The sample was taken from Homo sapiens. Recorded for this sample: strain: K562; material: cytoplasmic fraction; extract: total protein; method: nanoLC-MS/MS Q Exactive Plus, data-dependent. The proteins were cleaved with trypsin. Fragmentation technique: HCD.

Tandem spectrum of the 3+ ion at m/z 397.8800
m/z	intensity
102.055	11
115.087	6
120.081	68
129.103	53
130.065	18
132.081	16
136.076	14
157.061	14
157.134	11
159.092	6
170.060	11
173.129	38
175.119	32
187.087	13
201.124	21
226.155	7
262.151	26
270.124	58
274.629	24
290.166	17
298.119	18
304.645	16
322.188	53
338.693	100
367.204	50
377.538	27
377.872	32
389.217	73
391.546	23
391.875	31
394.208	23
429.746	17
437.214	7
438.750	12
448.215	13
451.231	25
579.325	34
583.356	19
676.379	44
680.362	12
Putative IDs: {"EWVTPKEFR": "90%"}
Mods: none
Elemental formula: C56H82N14O15
Intensity explained: 56%
Protein: Poly [ADP-ribose] polymerase 1 (PARP1, P09874)
Residues: 332-340
Measured neutral mass: 1190.618 Da
Residues whose order the peaks leave open: E1-W2
Annotation: 338.693 [y5++]; 389.217 [y6++]; 120.081 [F immonium]; 322.188 [y2]; 676.379 [y5]; 173.129 [internal VT-CO]; 579.325 [y4]; 175.119 [y1]; 391.875 [parent-H2O+++]; 451.231 [y3]; 201.124 [internal VT]; 298.119 [b2-H2O]; 290.166 [y4++]; 429.746 [y7-H2O++]; 438.750 [y7++]; 102.055 [a1]; 226.155 [internal PK]; 159.092 [W immonium]